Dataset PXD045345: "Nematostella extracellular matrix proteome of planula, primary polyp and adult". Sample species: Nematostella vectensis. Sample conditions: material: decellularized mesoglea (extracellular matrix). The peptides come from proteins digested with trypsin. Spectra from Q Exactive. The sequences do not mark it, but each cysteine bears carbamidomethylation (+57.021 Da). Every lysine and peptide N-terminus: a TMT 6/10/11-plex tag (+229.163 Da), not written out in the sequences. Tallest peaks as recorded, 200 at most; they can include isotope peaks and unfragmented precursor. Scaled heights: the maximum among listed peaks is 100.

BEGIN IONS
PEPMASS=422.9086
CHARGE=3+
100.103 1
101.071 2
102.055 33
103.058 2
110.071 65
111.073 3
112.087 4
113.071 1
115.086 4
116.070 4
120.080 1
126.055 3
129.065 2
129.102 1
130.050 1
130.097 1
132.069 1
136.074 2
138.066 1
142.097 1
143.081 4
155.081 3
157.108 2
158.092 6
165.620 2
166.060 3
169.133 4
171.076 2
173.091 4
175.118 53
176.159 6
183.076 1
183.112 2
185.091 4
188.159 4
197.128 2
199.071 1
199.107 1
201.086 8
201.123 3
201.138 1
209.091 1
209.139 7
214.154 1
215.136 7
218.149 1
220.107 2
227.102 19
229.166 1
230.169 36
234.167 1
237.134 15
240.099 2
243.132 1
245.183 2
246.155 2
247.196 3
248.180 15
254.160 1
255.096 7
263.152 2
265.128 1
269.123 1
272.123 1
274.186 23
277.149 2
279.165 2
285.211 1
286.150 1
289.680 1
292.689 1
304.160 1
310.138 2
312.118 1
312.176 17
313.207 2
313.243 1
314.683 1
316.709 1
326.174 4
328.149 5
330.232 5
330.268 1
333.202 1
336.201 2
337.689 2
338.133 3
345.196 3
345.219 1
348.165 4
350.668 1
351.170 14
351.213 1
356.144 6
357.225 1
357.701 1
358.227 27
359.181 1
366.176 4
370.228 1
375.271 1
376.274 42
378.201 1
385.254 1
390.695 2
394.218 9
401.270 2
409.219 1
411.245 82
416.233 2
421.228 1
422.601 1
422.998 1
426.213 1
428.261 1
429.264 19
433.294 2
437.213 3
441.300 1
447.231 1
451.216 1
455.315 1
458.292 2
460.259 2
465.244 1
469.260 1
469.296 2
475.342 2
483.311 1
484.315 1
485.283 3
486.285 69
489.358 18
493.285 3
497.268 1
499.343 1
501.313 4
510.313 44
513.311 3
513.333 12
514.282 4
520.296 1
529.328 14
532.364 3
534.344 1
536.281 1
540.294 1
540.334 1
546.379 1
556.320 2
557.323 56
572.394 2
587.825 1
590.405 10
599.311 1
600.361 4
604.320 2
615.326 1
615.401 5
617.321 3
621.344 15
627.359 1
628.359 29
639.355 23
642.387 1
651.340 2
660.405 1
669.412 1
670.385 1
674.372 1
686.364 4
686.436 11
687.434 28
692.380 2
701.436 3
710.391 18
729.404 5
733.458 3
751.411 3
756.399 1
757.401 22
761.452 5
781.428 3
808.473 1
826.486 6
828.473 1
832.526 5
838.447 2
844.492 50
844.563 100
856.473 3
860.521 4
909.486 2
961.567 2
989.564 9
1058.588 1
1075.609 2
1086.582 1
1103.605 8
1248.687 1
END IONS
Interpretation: QAGAAEVHVR 99%
Modified residues: only the fixed ones
Formula: C51[13C]4H92N17[15N]O16
Precursor mass error: -0.3 ppm
Matched intensity: 55%
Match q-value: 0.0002
Neutral mass: 1265.704 Da
Matched peaks: y3 = 411.245 | b3 = 486.285 | imm(H) = 110.071 | b4 = 557.323 | y1 = 175.118 | y4 = 510.313 | tag ion = 230.169 | imm(E) = 102.055 | b5 = 628.359 | b1 = 358.227 | y5 = 639.355 | y2 = 274.186 | b6 = 757.401 | b2 = 429.264 | y6 = 710.391 | y5-H2O = 621.344 | VH internal = 237.134 | a4 = 529.328 | y3-NH3 = 394.218 | AE internal = 201.086 | VH-CO internal = 209.139 | y1-NH3 = 158.092 | a1 = 330.232 | a6 = 729.404 | AE-CO internal = 173.091 | AA internal = 143.081 | imm(R-NH3) = 112.087 | EVH-H2O internal = 348.165 | a5 = 600.361 | AA-CO internal = 115.086 | EVH internal = 366.176 | imm(H) M+1 = 111.073 | y7 = 781.428 | AEVH internal = 437.213 | b7 = 856.473 | y4-NH3 = 493.285 | y8 = 838.447 | y9 = 909.486 | a2 = 401.270 | VHV internal = 336.201 | imm(Q) = 101.071 | y6-H2O = 692.380 | AG internal = 129.065 | a3 = 458.292 | y1-H2O = 157.108 | imm(E) M+1 = 103.058 | EVHV internal = 465.244 | AAE internal = 272.123 | a7 = 828.473 | b4-NH3 = 540.294 | AE-H2O internal = 183.076 | b3-NH3 = 469.260 | b8++ = 497.268